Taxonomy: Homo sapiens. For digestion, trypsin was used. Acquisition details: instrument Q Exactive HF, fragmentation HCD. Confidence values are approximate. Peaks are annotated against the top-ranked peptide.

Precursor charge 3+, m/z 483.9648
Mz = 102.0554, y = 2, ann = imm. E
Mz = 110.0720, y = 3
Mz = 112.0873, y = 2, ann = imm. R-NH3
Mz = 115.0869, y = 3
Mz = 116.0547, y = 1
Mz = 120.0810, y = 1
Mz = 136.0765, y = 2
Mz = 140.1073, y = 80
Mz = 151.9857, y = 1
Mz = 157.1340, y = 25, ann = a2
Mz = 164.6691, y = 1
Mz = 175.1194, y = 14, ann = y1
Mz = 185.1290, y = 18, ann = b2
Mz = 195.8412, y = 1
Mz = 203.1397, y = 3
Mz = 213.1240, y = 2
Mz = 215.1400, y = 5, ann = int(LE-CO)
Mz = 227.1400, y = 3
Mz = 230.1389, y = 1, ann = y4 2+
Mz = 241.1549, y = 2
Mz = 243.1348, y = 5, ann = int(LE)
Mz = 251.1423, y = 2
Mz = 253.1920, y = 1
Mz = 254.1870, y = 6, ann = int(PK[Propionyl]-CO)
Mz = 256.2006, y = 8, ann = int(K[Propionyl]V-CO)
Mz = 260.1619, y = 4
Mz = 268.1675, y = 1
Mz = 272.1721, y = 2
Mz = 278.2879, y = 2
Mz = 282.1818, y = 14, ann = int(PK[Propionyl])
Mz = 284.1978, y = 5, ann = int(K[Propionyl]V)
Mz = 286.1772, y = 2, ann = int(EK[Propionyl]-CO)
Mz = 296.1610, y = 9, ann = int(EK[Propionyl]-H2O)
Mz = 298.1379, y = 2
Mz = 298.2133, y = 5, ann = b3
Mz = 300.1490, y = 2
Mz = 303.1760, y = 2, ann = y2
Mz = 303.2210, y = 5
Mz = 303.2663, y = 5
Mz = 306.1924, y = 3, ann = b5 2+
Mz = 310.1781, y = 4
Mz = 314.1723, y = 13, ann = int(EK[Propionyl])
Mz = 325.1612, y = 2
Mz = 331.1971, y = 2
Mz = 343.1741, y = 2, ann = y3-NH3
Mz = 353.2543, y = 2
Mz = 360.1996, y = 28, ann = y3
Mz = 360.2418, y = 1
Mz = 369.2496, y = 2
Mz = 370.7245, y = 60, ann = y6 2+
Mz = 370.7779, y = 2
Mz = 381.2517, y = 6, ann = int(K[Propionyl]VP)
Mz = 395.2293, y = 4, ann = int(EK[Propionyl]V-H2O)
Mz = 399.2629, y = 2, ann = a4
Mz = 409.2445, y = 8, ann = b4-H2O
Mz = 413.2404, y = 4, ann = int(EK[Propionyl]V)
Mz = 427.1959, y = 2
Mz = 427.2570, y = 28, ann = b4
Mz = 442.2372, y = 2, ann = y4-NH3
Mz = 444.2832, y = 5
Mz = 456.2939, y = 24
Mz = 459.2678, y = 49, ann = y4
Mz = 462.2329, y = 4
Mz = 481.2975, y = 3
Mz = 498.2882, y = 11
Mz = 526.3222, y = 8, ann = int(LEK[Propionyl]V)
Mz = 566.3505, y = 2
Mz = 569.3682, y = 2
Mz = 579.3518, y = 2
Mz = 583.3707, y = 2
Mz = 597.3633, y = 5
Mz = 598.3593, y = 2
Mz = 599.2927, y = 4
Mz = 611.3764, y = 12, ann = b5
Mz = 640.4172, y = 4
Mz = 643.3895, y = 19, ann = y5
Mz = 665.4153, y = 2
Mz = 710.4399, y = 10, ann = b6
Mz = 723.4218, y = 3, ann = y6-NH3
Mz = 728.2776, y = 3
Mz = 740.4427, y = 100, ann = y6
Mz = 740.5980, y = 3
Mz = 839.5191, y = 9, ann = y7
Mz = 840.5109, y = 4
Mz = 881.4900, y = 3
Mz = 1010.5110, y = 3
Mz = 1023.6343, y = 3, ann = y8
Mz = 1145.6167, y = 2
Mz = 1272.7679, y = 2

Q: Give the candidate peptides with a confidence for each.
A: {"LALEK[Propionyl]VPK[Propionyl]VGQR": "90%"}